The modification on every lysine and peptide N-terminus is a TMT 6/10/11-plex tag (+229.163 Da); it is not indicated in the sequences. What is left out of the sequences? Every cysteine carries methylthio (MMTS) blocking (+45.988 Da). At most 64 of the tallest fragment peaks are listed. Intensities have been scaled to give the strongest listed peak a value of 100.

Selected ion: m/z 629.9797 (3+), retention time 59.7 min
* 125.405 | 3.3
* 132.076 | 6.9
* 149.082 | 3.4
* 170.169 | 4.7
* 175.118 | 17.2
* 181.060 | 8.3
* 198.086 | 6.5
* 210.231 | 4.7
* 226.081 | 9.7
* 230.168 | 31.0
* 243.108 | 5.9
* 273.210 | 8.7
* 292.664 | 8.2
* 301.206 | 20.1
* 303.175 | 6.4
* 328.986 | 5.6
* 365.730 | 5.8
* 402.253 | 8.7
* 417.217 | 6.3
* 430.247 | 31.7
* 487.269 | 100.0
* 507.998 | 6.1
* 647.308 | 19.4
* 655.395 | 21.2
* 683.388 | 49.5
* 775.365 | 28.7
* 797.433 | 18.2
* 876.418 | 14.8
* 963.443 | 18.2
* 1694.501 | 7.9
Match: AEGPVNQSTGATENQR
Certainty: secure, 99%
Elemental formula: C73[13C]4H127N24[15N]O30 | Theoretical neutral mass: 1886.9285 Da | Mass error: -6.0 ppm | Bonds covered: 12 of 15 | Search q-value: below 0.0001 | Source protein: Coiled-coil domain-containing protein 8 (Ccdc8, P62521) | Protein positions: 524-539 | Neutral mass: 1886.917 Da | Residues the ladder does not order: P4-V5, G10-A11, T12-E13
Peak annotations: y1+ = 175.118 | whole tag = 230.168 | int NQ = 243.108 | a1+ = 273.210 | b1+ = 301.206 | y2+ = 303.175 | a2+ = 402.253 | y3+ = 417.217 | b2+ = 430.247 | b3+ = 487.269 | y5+ = 647.308 | a5+ = 655.395 | b5+ = 683.388 | y7+ = 775.365 | b6+ = 797.433 | y8+ = 876.418 | y9+ = 963.443

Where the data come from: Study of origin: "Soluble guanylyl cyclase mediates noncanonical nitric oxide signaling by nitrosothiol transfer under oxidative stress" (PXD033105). The study's record names Mus musculus and Rattus norvegicus. The enzyme used for digestion was trypsin. Recorded on Q Exactive HF.